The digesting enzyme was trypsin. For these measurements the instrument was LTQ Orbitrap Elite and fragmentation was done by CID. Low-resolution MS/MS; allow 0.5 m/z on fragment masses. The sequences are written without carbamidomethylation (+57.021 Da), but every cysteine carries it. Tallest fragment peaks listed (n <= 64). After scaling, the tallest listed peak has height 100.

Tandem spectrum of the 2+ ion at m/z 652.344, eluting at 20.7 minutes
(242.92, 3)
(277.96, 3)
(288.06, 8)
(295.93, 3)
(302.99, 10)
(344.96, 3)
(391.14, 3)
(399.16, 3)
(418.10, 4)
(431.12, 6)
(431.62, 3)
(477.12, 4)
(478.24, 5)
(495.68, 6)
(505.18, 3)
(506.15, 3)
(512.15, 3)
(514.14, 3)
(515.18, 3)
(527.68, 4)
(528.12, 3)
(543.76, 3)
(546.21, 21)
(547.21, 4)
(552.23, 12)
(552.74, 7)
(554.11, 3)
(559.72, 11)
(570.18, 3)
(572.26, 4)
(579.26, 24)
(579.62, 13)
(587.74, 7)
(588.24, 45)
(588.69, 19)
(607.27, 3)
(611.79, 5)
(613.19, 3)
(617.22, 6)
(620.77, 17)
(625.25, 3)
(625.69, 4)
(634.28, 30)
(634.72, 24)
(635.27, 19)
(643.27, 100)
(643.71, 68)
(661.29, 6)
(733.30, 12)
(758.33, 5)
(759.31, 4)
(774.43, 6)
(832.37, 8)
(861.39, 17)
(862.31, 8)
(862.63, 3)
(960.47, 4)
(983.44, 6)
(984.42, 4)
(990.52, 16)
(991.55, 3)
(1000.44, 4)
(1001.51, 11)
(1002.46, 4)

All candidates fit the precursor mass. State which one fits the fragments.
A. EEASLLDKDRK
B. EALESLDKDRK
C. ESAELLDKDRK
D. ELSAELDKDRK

Option B. How many b and y ions match? 10 for A, 15 for B, 11 for C and 11 for D.

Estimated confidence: very strong
Annotation:
y2+: 302.99
y3+: 418.10
b5-H2O+: 512.15
y4+: 546.21
y4+ isotope: 547.21
y9++: 552.23
y10++: 588.24
b6-H2O+: 625.25
prec-H2O++: 643.71
y5+: 661.29
b7+: 758.33
y6+: 774.43
y7+: 861.39
y7+ isotope: 862.31
b9-H2O+: 983.44
y8+: 990.52
y8+ isotope: 991.55
b9+: 1001.51
b9+ isotope: 1002.46